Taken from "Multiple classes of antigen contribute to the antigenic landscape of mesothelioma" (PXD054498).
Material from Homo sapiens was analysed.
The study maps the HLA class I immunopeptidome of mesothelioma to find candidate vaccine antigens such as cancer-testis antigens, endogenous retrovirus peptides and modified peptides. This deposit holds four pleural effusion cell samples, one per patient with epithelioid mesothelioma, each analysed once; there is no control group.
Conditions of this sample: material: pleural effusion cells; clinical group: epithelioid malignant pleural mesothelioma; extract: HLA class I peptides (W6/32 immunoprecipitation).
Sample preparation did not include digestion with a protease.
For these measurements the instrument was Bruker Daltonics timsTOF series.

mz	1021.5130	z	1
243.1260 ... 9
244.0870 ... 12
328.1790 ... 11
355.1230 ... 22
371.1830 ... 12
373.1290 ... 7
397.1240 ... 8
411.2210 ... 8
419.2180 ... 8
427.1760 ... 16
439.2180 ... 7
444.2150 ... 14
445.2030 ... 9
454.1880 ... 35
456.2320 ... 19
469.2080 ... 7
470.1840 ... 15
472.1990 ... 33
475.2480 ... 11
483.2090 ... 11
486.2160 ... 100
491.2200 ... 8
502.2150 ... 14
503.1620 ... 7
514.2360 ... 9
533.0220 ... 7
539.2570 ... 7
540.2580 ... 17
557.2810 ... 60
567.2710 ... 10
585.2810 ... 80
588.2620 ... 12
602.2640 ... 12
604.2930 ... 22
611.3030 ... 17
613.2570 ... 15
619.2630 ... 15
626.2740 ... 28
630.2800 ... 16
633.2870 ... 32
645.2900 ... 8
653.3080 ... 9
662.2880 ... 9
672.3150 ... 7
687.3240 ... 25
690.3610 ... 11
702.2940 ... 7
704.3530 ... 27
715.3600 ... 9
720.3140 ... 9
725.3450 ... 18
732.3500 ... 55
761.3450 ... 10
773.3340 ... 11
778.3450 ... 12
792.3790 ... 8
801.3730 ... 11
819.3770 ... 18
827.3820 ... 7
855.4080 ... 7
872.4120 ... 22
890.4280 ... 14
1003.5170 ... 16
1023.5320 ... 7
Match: LEQDVFSAL
Probability: 0.99
Modifications: none
Molecular formula: C46H72N10O16
Calculated monoisotopic mass: 1020.5128 Da
Precursor error: -6.9 ppm
Intensity explained: 46%
Cleavages seen: 7 of 8
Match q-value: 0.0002
Source protein: Mannose-1-phosphate guanylyltransferase regulatory subunit alpha (GMPPA, Q96IJ6)
Location: 222-230
Neutral mass: 1020.506 Da
Explained peaks: {"243.1260": "b2", "371.1830": "b3", "486.2160": "b4", "585.2810": "b5", "732.3500": "b6", "819.3770": "b7", "890.4280": "b8", "419.2180": "y4-H2O", "567.2710": "b5-H2O", "801.3730": "b7-H2O", "872.4120": "b8-H2O", "557.2810": "a5", "704.3530": "a6", "1003.5170": "precursor-H2O", "355.1230": "int. EQD-H2O", "373.1290": "int. EQD", "472.1990": "int. EQDV"}